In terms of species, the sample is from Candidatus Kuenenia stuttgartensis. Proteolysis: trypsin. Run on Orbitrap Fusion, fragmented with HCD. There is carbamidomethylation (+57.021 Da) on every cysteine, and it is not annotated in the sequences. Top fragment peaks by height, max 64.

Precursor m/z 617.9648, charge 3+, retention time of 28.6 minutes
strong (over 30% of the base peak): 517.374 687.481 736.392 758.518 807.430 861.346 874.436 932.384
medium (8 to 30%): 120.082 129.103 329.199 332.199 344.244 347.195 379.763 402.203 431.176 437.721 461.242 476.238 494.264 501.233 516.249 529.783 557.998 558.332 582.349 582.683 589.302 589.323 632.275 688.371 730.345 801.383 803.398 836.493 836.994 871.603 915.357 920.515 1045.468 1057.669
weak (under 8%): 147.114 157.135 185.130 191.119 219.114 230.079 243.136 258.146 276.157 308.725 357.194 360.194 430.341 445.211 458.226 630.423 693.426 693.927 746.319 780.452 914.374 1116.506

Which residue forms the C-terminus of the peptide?
Lysine (K).

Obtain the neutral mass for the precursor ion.
Using (m/z − 1.00728) × 3, the mass is 1850.873 Da.

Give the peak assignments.
120.082 immonium F
129.103 y1-H2O
147.114 y1
157.135 internal-AI-CO
185.130 internal-AI
191.119 internal-AF-CO
219.114 internal-AF
230.079 internal-ND
243.136 internal-LE
258.146 y2-H2O
276.157 y2
332.199 internal-IAF
347.195 y3
431.176 b7++
458.226 y4-H2O
461.242 internal-AFLE
476.238 y4
501.233 b4
589.323 y5
632.275 b5
736.392 y6
746.319 b6
807.430 y7
861.346 b7
914.374 b8-H2O
915.357 b8-NH3
920.515 y8
932.384 b8
1045.468 b9
1116.506 b10

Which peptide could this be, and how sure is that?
{"KNEEMNDAIAFLEAEK": 0.99}

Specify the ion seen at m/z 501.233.
The peak at m/z 501.233 belongs to b4, i.e. the first 4 residues (KNEE), charge 1+.

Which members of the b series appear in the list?
b4, b5, b6, b7, b8, b9 and b10.

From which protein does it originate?
Uncharacterized protein (KsCSTR_14590, Q1Q1C8, Kuenenia stuttgartiensis), residues 100 to 115.

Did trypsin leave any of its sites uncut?
Uncut after K1; total 1.